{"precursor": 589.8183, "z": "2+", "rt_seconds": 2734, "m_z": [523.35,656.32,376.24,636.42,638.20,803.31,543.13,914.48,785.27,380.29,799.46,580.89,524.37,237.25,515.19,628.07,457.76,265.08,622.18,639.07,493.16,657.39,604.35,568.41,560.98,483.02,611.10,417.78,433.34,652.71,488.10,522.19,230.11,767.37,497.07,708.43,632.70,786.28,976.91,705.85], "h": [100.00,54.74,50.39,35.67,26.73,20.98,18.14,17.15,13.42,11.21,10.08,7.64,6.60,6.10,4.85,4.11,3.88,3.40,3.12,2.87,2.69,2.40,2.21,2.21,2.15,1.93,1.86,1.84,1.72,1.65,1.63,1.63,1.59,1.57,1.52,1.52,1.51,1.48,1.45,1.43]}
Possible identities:
1. TYDYLFK[+229.1629] 99%
Mods: a TMT 6/10/11-plex tag on K7 | Elemental formula: C55[13C]4H84N9[15N]O15 | Mass error: -0.1 ppm | Intensity explained: 90% | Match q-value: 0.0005 | Stretches of unproven order: T1-Y2
What each peak is: y1 +K[+229.1629] 376.24, y2 +F 523.35, y3 +L 636.42, y4 +Y 799.46, y5 +D 914.48, y5++ 457.76, b2 +TY 265.08, b3 +D 380.29, b4 +Y 543.13, b5 +L 656.32, b6 +F 803.31, b5-H2O 638.20, b6-H2O 785.27, a4 515.19, p-H2O++ 580.89, y2 M+1 524.37, b5-H2O M+1 639.07, b5 M+1 657.39, b6-H2O M+1 786.28

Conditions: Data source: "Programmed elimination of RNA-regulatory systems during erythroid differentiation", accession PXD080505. Organisms in this study: Homo sapiens and Mus musculus. Conditions of this sample: material: sorted blood reticulocytes; method: TMT multiplexed, SPS-MS3 with FAIMS; fraction: BPRP fraction 03. Digested with trypsin. The fragmentation method was CID. Fragment masses are of low resolution, good to about 0.5 m/z.